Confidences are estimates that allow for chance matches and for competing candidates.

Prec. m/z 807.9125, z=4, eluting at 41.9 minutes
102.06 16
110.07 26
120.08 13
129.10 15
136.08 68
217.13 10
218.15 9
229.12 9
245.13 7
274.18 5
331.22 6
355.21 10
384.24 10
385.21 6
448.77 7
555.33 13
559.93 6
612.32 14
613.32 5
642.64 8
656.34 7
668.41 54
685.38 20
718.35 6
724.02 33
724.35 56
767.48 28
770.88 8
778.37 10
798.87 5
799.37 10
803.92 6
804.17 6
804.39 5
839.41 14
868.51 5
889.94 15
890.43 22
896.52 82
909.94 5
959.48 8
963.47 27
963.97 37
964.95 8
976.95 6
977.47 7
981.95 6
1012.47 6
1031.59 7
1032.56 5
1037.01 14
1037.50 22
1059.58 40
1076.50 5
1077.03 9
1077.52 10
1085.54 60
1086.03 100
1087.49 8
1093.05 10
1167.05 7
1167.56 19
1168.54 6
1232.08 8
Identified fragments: 218.15: y2, 355.21: y3, 612.32: y5, 656.34: y11++, 770.88: y13++, 839.41: y14++, 889.94: y15++, 963.47: y16++, 642.64: y16+++, 1037.01: y17++, 1085.54: y18++, 724.02: y18+++, 1167.05: y19++, 778.37: y19+++, 385.21: b3, 555.33: b5, 668.41: b6, 767.48: b7, 384.24: b7++, 896.52: b8, 448.77: b8++, 1059.58: b9, 959.48: b16++, 129.10: y1-H2O, 1077.03: y18-NH3++, 1031.59: a9, 217.13: PF-CO internal, 229.12: LD internal, 245.13: PF internal, 102.06: immonium E, 110.07: immonium H, 120.08: immonium F, 136.08: immonium Y, 724.35: y18+++ 13C, 890.43: y15++ 13C, 963.97: y16++ 13C, 1037.50: y17++ 13C, 1167.56: y19++ 13C
Interpretation: RLDLGIVEYPFFTHNDLDRLSDAWHAK, high, 99%
Modifications: none | Error: +1.8 ppm | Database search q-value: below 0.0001 | Source protein: Beta-lactamase domain protein (Amuc_1883, B2UN86) | Position in protein: 107-133 | Species: Akkermansia muciniphila | Neutral mass: 3227.621 Da

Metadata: The sample was sourced from Akkermansia muciniphila ATCC BAA-835. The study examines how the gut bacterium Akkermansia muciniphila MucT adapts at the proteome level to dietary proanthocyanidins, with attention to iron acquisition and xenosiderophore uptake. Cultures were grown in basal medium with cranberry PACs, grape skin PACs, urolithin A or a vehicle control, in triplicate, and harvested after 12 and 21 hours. Sample conditions: strain: MucT (ATCC BAA-835); material: cells; medium: basal medium; treatment: vehicle control; time: 12 h. Cleavage enzyme: trypsin. The peptide ions were fragmented by HCD; the mass spectrometer was Orbitrap Exploris 480.